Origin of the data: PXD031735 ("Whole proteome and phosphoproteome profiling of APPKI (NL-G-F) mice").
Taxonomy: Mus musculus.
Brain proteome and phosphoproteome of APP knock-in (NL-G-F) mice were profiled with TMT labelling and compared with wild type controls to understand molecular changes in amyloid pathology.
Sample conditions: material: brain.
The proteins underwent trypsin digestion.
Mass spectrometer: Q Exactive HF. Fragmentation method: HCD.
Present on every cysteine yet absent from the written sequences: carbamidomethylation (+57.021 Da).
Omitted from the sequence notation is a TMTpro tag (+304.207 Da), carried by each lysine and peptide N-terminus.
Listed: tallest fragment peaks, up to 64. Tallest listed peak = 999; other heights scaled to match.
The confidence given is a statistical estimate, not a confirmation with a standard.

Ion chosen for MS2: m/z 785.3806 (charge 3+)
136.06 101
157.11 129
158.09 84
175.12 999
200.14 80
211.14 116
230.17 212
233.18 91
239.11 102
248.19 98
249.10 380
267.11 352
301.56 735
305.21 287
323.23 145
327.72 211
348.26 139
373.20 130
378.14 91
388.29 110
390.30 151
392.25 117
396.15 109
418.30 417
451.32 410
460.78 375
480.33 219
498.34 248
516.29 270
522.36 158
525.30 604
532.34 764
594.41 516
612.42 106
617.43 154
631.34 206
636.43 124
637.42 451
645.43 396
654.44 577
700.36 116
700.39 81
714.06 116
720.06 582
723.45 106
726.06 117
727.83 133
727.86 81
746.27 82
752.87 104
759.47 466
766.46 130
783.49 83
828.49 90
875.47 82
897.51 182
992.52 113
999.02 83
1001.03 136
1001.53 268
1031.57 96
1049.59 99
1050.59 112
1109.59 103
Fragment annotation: 157.11 is y1-18, 158.09 is y1-17, 175.12 is y1, 211.14 is int. PL, 239.11 is int. EH-28, 249.10 is int. EH-18, 267.11 is int. EH, 305.21 is intact tag, 327.72 is y5^2, 378.14 is int. EHE-18, 390.30 is a1, 392.25 is y6^2, 396.15 is int. EHE, 418.30 is b1, 460.78 is y7^2, 480.33 is int. PLLR, 516.29 is y8-18^2, 525.30 is y8^2, 532.34 is b2, 617.43 is a3, 631.34 is y10^2, 637.42 is y5-17, 645.43 is b3, 654.44 is y5, 759.47 is b4, 766.46 is y6-17, 783.49 is y6, 828.49 is b5-98, 1031.57 is y8-18, 1049.59 is y8, 1050.59 is y8 isotope
Possible peptides:
#1 LNINS[+79.9663]S[+79.9663]PDEHEPLLRR: 0.99
PTMs: phosphorylation on S5 and phosphorylation on S6
Error: +2.0 ppm
Explained intensity: 59%
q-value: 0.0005
Organism: Mus musculus
Observed mass: 2353.120 Da